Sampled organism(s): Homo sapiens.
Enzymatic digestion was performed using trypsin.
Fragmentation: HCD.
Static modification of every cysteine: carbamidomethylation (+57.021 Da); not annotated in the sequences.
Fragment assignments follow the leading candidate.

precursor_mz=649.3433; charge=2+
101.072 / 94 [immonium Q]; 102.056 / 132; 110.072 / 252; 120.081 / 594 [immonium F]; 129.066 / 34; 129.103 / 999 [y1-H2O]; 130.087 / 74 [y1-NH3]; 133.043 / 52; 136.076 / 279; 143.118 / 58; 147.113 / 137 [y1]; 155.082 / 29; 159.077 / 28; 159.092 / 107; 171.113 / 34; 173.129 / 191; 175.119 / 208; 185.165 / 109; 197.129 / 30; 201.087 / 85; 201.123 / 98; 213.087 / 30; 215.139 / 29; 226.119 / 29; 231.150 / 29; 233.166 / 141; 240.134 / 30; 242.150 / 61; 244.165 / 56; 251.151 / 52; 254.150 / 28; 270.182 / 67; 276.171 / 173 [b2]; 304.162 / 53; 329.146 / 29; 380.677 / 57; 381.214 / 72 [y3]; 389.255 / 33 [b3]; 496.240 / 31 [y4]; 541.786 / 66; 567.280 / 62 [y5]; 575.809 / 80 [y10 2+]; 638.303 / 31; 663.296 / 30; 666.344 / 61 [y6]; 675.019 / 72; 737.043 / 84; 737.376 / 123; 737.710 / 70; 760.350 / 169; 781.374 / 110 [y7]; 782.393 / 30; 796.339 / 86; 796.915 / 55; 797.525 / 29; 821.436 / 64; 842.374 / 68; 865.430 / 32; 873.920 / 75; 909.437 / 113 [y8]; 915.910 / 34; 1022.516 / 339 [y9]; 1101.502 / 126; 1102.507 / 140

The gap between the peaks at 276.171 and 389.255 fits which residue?
The spacing of 113.084 matches leucine or isoleucine (L/I), whose residue mass is 113.084.

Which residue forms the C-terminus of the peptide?
Lysine, written K.

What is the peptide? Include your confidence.
FKLQDVADSFK
Est. probability: 99%
Runners-up: nothing close

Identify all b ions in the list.
b2 and b3.

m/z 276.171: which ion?
The m/z 276.171 peak is b2, meaning the first 2 residues (FK), charge 1+.

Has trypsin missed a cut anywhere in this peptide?
It contains 1, located after K2.